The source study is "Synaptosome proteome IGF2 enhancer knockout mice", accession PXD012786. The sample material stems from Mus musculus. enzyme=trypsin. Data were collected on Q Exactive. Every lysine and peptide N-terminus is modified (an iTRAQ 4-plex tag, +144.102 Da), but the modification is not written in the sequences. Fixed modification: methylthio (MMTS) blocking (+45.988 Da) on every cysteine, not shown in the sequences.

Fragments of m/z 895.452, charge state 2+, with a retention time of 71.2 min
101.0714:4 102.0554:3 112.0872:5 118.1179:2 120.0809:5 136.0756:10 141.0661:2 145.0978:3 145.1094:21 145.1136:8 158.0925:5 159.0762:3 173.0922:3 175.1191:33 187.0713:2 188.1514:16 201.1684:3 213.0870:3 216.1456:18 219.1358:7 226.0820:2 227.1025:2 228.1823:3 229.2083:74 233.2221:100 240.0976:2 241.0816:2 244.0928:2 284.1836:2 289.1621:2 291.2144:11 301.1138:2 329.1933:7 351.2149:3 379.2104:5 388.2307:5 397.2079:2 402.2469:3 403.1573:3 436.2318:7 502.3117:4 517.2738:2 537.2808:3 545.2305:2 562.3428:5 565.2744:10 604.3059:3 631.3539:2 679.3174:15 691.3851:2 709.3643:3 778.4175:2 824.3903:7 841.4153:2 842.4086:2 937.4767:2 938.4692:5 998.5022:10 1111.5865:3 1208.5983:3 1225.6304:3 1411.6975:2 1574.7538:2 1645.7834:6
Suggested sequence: AYGENIGYSEKDR 0.99
Mods: only the fixed ones | Calculated monoisotopic mass: 1788.8886 Da | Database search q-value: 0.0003 | Species: Mus musculus | Measured neutral mass: 1788.889 Da
Peak assignments:
101.0714 4 none
102.0554 3 Imm-E
112.0872 5 Imm-R-NH3
118.1179 2 none
120.0809 5 none
136.0756 10 Imm-Y
141.0661 2 none
145.0978 3 none
145.1094 21 cleaved tag
145.1136 8 none
158.0925 5 y1-NH3+
159.0762 3 none
173.0922 3 none
175.1191 33 y1+
187.0713 2 none
188.1514 16 a1+
201.1684 3 none
213.0870 3 none
216.1456 18 b1+
219.1358 7 none
226.0820 2 none
227.1025 2 none
228.1823 3 none
229.2083 74 none
233.2221 100 none
240.0976 2 none
241.0816 2 none
244.0928 2 none
284.1836 2 none
289.1621 2 none
291.2144 11 none
301.1138 2 internal-GEN
329.1933 7 none
351.2149 3 a2+
379.2104 5 b2+
388.2307 5 none
397.2079 2 none
402.2469 3 none
403.1573 3 none
436.2318 7 b3+
502.3117 4 none
517.2738 2 internal-EKD
537.2808 3 a4+
545.2305 2 none
562.3428 5 y3+
565.2744 10 b4+
604.3059 3 internal-SEKD
631.3539 2 none
679.3174 15 b5+
691.3851 2 y4+
709.3643 3 none
778.4175 2 y5+
824.3903 7 none
841.4153 2 none
842.4086 2 none
937.4767 2 none
938.4692 5 none
998.5022 10 y7+
1111.5865 3 y8+
1208.5983 3 y9-NH3+
1225.6304 3 y9+
1411.6975 2 y11+
1574.7538 2 y12+
1645.7834 6 none